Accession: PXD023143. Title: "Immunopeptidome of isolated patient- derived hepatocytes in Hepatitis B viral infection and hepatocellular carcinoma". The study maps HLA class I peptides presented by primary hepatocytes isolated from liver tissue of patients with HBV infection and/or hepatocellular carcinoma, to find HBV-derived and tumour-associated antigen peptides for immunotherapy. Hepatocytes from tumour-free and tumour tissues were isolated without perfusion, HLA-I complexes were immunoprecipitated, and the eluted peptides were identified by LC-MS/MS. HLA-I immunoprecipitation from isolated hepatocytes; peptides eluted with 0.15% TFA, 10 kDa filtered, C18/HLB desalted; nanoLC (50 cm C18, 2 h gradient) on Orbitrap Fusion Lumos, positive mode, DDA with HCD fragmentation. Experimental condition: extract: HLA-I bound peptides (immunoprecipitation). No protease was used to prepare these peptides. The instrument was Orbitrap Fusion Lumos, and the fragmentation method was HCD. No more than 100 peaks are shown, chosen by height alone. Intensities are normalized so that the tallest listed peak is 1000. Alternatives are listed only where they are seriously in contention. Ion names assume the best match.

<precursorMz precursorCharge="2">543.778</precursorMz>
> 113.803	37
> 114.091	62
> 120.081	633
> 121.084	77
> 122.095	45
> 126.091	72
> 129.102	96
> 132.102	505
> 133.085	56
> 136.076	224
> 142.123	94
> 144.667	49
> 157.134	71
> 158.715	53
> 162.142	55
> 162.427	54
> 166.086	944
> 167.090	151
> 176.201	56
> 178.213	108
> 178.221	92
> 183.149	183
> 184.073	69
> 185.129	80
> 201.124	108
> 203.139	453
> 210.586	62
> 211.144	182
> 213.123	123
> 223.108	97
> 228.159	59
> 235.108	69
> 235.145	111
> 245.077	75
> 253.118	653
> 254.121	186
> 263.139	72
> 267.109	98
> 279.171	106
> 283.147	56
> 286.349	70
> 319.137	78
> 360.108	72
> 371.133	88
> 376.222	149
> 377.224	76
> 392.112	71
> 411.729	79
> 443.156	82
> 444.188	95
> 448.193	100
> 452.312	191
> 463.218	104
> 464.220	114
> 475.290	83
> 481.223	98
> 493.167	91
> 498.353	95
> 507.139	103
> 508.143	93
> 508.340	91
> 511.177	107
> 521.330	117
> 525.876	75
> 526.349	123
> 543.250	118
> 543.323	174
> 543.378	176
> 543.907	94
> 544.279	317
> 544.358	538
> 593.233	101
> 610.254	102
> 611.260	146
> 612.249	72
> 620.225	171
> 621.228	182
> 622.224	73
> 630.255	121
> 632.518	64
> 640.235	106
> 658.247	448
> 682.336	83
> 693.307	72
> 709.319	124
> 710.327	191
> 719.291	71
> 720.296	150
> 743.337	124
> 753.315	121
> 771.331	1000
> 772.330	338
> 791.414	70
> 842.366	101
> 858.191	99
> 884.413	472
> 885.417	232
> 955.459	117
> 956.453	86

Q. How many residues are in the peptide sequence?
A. 9 residues in total.

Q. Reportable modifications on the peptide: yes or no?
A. No modification to report.

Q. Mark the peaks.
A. y1-H2O (114.091), imm(F) (120.081), imm(F) 13C (121.084), y1 (132.102), y2-H2O (185.129), y2 (203.139), b2 (267.109), b4-H2O (493.167), b4 (511.177), a5 (630.255), b5-H2O (640.235), b5 (658.247), a6 (743.337), b6-H2O (753.315), b6 (771.331), b6 13C (772.330), b7 (884.413), b7 13C (885.417), b8 (955.459)

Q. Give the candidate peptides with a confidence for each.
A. EHEDFLLAL - very high, 99%

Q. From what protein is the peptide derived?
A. E3 ubiquitin-protein ligase RNF216 (RNF216, Q9NWF9), residues 491 to 499.

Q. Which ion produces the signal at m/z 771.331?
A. The peak at m/z 771.331 is assigned to b6, which represents the first 6 residues (EHEDFL), charge 1+.